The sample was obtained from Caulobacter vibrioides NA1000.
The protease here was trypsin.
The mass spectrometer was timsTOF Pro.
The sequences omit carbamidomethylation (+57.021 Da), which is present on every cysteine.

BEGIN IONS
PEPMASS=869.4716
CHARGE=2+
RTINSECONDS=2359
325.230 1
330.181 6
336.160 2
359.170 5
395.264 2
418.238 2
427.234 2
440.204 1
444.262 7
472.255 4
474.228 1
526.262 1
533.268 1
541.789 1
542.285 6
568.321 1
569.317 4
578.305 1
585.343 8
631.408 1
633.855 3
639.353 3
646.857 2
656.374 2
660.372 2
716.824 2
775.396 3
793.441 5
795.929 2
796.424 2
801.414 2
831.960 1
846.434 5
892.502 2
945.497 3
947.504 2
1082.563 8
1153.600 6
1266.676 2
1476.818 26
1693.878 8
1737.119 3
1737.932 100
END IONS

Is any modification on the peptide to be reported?
The answer is no.

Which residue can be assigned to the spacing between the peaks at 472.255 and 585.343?
That is a gap of 113.088, so it matches leucine or isoleucine (L/I) (residue mass 113.084).

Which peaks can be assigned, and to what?
418.238	y4
660.372	y6 +LE
775.396	y7 +D
846.434	y8 +A
945.497	y9 +V
1082.563	y10 +H
541.789	y10++
1153.600	y11 +A
1266.676	y12 +I
633.855	y12++
1476.818	y14 +PL
795.929	y15++ +N
359.170	b3 +FNP
472.255	b4 +L
585.343	b5 +I
656.374	b6 +A
793.441	b7 +H
892.502	b8 +V
533.268	y10-NH3++
568.321	b5-NH3
639.353	b6-NH3
444.262	a4
1737.932	parent
395.264	int PLIA
796.424	y15++ isotope

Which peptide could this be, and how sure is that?
#1 FNPLIAHVADLETAAR, probability 0.99

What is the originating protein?
Threonylcarbamoyl-AMP synthase (CCNA_03501, A0A0H3CDG1), residues 68 to 83.

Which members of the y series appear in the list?
y4, y6, y7, y8, y9, y10, y11, y12, y14 and y15.